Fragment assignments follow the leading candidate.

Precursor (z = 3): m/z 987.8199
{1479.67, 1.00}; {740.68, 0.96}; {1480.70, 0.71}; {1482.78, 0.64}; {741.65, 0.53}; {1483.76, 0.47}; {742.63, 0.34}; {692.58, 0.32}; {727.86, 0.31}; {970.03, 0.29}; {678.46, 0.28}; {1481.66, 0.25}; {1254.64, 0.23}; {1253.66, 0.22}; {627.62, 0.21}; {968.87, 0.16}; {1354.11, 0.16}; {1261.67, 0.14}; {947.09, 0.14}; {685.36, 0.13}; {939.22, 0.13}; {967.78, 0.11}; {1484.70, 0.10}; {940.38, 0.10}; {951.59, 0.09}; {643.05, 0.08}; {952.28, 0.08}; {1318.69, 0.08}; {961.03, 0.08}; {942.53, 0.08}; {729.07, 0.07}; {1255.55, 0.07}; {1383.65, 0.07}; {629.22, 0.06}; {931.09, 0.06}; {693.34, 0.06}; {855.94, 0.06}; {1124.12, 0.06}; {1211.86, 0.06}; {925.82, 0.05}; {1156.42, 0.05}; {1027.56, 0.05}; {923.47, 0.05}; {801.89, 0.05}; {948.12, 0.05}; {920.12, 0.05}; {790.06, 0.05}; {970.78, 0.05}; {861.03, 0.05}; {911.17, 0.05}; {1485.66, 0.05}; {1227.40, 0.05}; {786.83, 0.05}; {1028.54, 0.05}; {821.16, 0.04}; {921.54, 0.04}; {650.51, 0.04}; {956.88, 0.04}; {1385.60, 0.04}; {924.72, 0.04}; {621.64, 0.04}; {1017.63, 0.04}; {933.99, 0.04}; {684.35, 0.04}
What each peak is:
ion	m/z
y13	1479.67
y13²⁺	740.68
y13 iso1	1480.70
b15	1482.78
b15 iso1	1483.76
b14²⁺	692.58
y11	1253.66
y11²⁺	627.62
y25²⁺	1354.11
b13²⁺	643.05
b14	1383.65
y9	1027.56
y8-NH3	923.47
y14²⁺	790.06
Candidate sequences:
1. AALAGGTTM[Oxidation]IIDH[Oxidation]VVPEPESSLTEAYEK: speculative

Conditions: Conditions of this sample: organism: Homo sapiens; material: carotid artery tissue extracellular vesicles. The peptides come from proteins digested with trypsin. MS instrument: Orbitrap Fusion Lumos | fragmentation: CID. MS2 resolution: low (0.5 m/z tolerance).